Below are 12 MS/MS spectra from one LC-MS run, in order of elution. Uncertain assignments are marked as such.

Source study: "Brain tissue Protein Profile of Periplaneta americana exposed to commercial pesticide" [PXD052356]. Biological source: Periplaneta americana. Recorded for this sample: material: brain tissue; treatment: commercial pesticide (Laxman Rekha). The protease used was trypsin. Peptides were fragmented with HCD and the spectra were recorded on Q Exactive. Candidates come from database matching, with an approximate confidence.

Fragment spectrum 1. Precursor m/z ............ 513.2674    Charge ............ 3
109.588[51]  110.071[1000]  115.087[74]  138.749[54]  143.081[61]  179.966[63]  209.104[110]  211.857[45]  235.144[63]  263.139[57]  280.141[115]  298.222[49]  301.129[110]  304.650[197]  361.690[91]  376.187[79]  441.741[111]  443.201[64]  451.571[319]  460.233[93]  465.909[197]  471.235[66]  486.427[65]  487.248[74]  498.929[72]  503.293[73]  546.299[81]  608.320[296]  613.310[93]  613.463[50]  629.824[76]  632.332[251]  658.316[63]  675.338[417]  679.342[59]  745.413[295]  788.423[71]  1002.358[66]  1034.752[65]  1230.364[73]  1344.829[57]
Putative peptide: AAHYVAHIEEK[+43.0058]AR
Match confidence: likely, 80%
Peak assignments:
  110.071 H immonium
  115.087 a2+
  143.081 b2+
  280.141 b3+
  443.201 b4+
  465.909 y11+++
  471.235 int AHYV
  546.299 y4+
  613.310 b6+
  629.824 y10++
  658.316 y5-NH3+
  675.338 y5+
  788.423 y6+

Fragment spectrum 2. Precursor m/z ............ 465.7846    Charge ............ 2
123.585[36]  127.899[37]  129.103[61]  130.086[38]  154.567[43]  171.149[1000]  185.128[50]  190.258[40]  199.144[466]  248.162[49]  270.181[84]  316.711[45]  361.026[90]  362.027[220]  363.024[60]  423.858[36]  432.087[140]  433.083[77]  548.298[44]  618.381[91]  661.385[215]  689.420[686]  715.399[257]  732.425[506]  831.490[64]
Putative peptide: VVALEK[+43.0058]TK
Match confidence: probable, 90%
Monoisotopic mass: 929.5546 Da
Taxon: Periplaneta americana
Peak assignments:
  129.103 y1-H2O+
  130.086 y1-NH3+
  171.149 a2+
  185.128 int AL
  199.144 b2+
  248.162 y2+
  270.181 b3+
  548.298 y4+
  661.385 y5+
  715.399 y6-NH3+
  732.425 y6+
  831.490 y7+

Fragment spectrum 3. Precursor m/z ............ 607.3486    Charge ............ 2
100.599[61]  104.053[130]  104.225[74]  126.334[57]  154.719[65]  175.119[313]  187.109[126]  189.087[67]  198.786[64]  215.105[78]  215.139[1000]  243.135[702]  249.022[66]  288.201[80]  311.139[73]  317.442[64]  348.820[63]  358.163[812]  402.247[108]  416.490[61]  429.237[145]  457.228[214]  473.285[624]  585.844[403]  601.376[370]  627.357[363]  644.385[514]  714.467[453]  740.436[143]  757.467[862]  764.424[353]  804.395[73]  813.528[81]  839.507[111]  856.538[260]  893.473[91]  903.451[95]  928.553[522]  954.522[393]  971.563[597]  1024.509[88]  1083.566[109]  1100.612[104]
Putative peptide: LEDVLK[+43.0058]ANIR
Match confidence: probable, 90%
Monoisotopic mass: 1212.6826 Da
Peak assignments:
  175.119 y1+
  187.109 int DV-CO
  215.105 int DV
  215.139 a2+
  243.135 b2+
  288.201 y2+
  358.163 b3+
  402.247 y3+
  429.237 a4+
  457.228 b4+
  473.285 y4+
  627.357 y5-NH3+
  644.385 y5+
  740.436 y6-NH3+
  757.467 y6+
  839.507 y7-NH3+
  856.538 y7+
  971.563 y8+
  1100.612 y9+

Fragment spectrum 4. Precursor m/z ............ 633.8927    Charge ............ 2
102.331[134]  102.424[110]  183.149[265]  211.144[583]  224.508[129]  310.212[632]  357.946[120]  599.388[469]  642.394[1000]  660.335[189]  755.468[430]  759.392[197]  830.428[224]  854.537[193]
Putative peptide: TTPLVLPGAK[+43.0058]VK
Match confidence: unlikely, 30%
Alternatives: TTPLVLPGAKVK[+43.0058] (unlikely, 5%)
Same sequence; the site is what is uncertain.
Peak assignments for the first candidate:
  310.212 int PLV
  642.394 y6+
  755.468 y7+
  854.537 y8+

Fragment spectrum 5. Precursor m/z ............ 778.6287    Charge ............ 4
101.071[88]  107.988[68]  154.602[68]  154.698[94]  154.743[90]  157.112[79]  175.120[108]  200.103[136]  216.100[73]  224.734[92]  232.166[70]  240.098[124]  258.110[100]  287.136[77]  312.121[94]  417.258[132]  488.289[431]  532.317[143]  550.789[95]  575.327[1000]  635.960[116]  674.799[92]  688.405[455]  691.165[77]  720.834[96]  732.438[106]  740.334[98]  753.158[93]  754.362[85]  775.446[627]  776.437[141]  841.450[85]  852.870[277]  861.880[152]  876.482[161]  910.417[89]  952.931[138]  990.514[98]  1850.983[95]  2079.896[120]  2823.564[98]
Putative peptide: QAEQELSDAHEQLNELSAQNTSISAAK[+43.0058]R
Match confidence: possible, 40%
Peak assignments:
  101.071 a1+
  175.120 y1+
  200.103 b2+
  240.098 int EQ-H2O
  258.110 int EQ
  287.136 int SAQ
  312.121 b3-NH3+
  417.258 y3+
  488.289 y4+
  550.789 y10-H2O++
  575.327 y5+
  674.799 b12-H2O++
  688.405 y6+
  740.334 b13++
  775.446 y7+
  852.870 b15-H2O++
  861.880 b15++
  876.482 y8+
  952.931 b17-H2O++
  990.514 y9+

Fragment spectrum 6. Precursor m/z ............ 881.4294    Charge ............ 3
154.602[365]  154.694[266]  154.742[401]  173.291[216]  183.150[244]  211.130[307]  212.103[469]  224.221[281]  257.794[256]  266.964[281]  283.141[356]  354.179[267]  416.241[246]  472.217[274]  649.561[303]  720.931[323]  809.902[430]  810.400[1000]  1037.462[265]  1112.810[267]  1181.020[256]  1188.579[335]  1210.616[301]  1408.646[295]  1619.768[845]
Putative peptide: GGPAAYSTFTAPIGYGSVGSTHESTVK
Match confidence: possible, 60%
Peak assignments:
  212.103 b3+
  283.141 b4+
  354.179 b5+
  809.902 y16++
  1188.579 y12+
  1408.646 y14+

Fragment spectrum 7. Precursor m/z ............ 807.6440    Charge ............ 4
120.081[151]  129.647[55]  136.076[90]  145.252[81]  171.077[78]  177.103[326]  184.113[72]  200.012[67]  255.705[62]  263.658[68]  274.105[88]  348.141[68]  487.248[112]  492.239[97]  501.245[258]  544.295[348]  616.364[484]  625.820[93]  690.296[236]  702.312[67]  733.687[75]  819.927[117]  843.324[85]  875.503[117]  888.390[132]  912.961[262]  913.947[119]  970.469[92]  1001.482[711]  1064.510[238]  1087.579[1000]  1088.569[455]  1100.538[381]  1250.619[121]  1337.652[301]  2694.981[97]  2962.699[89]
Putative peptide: GFGYGHAPTLVSTN[+0.9840]GESTISYPDMKPTTGLK
Match confidence: probable, 90%
Monoisotopic mass: 3226.5492 Da
Taxon: Periplaneta americana
Peak assignments:
  120.081 F immonium
  136.076 Y immonium
  177.103 a2+
  274.105 int TN[+0.9840]G
  487.248 y9-NH3++
  492.239 b10-H2O++
  501.245 b10++
  544.295 y10++
  616.364 y6+
  625.820 y11++
  690.296 b7+
  819.927 y15++
  875.503 y8+
  888.390 b9+
  912.961 y17++
  970.469 y18++
  1001.482 b10+
  1064.510 y20++
  1087.579 y10+
  1100.538 b11+
  1337.652 y12+

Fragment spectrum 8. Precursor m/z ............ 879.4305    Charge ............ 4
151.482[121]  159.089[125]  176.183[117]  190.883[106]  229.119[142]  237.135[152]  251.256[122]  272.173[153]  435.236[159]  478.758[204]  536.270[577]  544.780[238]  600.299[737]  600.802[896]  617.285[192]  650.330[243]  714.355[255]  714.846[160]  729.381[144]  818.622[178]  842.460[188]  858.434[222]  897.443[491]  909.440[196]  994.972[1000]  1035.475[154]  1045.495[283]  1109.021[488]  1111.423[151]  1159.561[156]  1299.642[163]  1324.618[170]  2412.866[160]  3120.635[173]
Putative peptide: VHQHNILNDQVEVGNTYDIEAN[+0.9840]IGNYKYPR
Match confidence: possible, 40%
Alternatives: VHQHNILNDQVEVGNTYDIEANIGN[+0.9840]YKYPR (unlikely, 30%); VHQHNILNDQVEVGN[+0.9840]TYDIEANIGNYKYPR (unlikely, 15%)
Same sequence; the site is what is uncertain.
Taxon: Periplaneta americana
Peak assignments for the first candidate:
  229.119 int VE
  237.135 b2+
  272.173 y2+
  435.236 y3+
  478.758 b8++
  536.270 b9++
  600.299 b10++
  600.802 b10++ isotope
  714.355 b12++
  729.381 b6+
  842.460 b7+
  909.440 y15++
  994.972 y17++
  1109.021 y19++

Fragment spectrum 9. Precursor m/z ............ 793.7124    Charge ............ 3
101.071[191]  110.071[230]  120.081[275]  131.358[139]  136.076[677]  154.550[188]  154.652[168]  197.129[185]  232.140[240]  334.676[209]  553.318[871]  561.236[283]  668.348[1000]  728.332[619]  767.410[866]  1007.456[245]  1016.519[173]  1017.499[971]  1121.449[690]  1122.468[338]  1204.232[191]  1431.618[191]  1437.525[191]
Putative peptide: YGAAHEVMFDLQSYVN[+0.9840]AHIGR
Match confidence: probable, 90%
Monoisotopic mass: 2378.1114 Da
Taxon: Periplaneta americana
Peak assignments:
  101.071 Q immonium
  110.071 H immonium
  120.081 F immonium
  136.076 Y immonium
  232.140 y2+
  334.676 y6++
  553.318 y5+
  561.236 b10++
  668.348 y6+
  728.332 b7+
  767.410 y7+
  1017.499 y9+
  1431.618 b13-H2O+

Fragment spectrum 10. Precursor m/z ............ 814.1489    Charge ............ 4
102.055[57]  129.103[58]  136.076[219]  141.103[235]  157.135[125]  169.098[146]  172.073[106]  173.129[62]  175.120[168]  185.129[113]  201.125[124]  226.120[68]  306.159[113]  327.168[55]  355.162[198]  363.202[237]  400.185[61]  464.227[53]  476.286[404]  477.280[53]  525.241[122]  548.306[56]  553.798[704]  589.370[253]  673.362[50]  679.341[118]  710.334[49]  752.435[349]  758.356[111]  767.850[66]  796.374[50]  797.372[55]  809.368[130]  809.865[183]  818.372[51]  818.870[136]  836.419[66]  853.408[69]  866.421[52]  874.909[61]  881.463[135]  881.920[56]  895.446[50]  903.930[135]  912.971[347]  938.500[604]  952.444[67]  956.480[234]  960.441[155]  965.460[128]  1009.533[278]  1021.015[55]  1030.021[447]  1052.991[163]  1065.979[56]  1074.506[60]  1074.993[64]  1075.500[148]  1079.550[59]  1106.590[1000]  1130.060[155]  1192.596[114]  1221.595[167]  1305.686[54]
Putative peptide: TDKHPPK[+43.0058]DWGDVDTLGNLDPAGEYIISTR
Match confidence: possible, 40%
Alternatives: TDK[+43.0058]HPPKDWGDVDTLGNLDPAGEYIISTR (unlikely, 35%)
Same sequence; the site is what is uncertain.
Peak assignments for the first candidate:
  102.055 E immonium
  136.076 Y immonium
  141.103 int PA-CO
  169.098 int PA
  172.073 int GN
  173.129 int IS-CO
  175.120 y1+
  201.125 int IS
  226.120 b6+++
  327.168 b3-H2O+
  355.162 int PAGE
  363.202 y3+
  400.185 int GNLD
  464.227 b4-H2O+
  476.286 y4+
  553.798 y10++
  589.370 y5+
  710.334 b12++
  752.435 y6+
  767.850 b13++
  809.368 b14-H2O++
  809.865 b14-NH3++
  818.372 b14++
  874.909 b15++
  881.463 y7+
  938.500 y8+
  960.441 b17++
  1009.533 y9+
  1065.979 b19-NH3++
  1074.506 b19++
  1106.590 y10+
  1221.595 y11+

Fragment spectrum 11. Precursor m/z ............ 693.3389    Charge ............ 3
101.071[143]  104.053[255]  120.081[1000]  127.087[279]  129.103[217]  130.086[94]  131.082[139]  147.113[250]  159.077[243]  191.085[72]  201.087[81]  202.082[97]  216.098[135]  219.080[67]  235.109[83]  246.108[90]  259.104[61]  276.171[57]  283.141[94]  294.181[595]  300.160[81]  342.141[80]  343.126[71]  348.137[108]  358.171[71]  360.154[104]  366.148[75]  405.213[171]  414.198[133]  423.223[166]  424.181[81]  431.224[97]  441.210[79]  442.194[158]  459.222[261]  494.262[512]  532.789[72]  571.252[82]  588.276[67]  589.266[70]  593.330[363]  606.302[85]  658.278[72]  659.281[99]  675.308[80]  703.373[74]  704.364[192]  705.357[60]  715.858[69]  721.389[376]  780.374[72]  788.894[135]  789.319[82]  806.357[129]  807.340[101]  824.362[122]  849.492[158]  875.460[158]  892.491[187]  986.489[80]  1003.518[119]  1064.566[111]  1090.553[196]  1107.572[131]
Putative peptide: TGSNVFSMFSQK[+43.0058]QVAEFK
Match confidence: probable, 90%
Monoisotopic mass: 2076.9939 Da
Peak assignments:
  101.071 Q immonium
  104.053 M immonium
  120.081 F immonium
  129.103 y1-H2O+
  130.086 y1-NH3+
  131.082 a2+
  147.113 y1+
  159.077 b2+
  191.085 int SM-CO
  201.087 int AE
  202.082 int SN
  216.098 int SQ
  219.080 int SM
  235.109 int FS
  246.108 b3+
  259.104 int GSN
  276.171 y2-H2O+
  294.181 y2+
  342.141 b4-H2O+
  343.126 b4-NH3+
  348.137 int FSM-H2O
  358.171 int GSNV
  360.154 b4+
  366.148 int FSM
  405.213 y3-H2O+
  423.223 y3+
  431.224 a5+
  441.210 b5-H2O+
  442.194 b5-NH3+
  459.222 b5+
  494.262 y4+
  588.276 b6-H2O+
  589.266 b6-NH3+
  593.330 y5+
  675.308 b7-H2O+
  703.373 y6-H2O+
  704.364 y6-NH3+
  721.389 y6+
  806.357 b8-H2O+
  807.340 b8-NH3+
  824.362 b8+
  875.460 y7-NH3+
  892.491 y7+
  1003.518 y8-NH3+
  1090.553 y9-NH3+
  1107.572 y9+

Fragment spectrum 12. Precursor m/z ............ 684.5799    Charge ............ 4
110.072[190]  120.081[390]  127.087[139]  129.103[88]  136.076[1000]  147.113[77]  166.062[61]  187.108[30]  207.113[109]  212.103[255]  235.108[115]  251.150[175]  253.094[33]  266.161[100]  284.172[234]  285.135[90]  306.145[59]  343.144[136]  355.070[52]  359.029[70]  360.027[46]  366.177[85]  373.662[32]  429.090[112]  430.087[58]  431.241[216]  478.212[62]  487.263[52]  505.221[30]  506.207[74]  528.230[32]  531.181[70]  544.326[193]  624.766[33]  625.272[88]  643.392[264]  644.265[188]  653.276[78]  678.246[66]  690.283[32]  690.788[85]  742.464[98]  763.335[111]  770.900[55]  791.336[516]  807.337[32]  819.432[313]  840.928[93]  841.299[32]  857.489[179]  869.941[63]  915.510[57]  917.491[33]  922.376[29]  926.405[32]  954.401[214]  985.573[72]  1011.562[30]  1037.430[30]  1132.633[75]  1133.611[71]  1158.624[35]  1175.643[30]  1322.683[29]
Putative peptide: unidentified